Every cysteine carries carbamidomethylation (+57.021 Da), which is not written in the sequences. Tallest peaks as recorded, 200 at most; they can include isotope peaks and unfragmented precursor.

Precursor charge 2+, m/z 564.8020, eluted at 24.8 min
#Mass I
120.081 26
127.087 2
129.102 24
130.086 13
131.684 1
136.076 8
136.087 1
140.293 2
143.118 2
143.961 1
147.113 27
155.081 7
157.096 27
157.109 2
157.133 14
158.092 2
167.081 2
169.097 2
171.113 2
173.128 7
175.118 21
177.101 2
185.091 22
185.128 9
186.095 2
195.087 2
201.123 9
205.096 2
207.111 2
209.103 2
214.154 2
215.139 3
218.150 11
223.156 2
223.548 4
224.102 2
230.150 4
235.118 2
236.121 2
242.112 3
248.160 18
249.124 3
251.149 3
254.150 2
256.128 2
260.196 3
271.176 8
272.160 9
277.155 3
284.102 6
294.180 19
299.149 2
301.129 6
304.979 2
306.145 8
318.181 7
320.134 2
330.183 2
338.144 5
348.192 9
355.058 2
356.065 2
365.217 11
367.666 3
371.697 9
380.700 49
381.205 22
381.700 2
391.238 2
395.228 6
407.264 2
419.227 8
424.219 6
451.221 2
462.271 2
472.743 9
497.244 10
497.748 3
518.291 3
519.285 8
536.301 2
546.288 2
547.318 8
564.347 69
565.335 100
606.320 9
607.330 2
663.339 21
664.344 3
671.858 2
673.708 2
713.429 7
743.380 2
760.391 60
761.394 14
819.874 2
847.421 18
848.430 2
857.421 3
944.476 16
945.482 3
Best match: LAPSPGSGSLSR [very high]
Chemical formula: C47H81N15O17
Error: -3.6 ppm
Explained intensity: 34%
Backbone bonds with an ion: 8 of 11
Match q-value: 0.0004
Organism: Mus musculus
Measured neutral mass: 1127.589 Da
Interpreted peaks:
157.109  y1-H2O+
157.133  a2+
158.092  y1-NH3+
175.118  y1+
185.128  b2+
224.102  SPG-H2O internal
242.112  SPG internal
256.128  APS internal
371.697  y8-H2O++
380.700  y8++
381.205  y8++ iso1
424.219  y9++
462.271  y4+
472.743  y10++
519.285  y5+
606.320  y6+
663.339  y7+
664.344  y7+ iso1
760.391  y8+
761.394  y8+ iso1
847.421  y9+
848.430  y9+ iso1
944.476  y10+
945.482  y10+ iso1

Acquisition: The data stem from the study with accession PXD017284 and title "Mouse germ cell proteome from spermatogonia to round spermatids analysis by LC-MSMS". Species: Mus musculus. Recorded for this sample: material: male germ cells; fraction: fraction 4. The protease here was trypsin. Mass spectrometer Q Exactive HF, fragmentation HCD.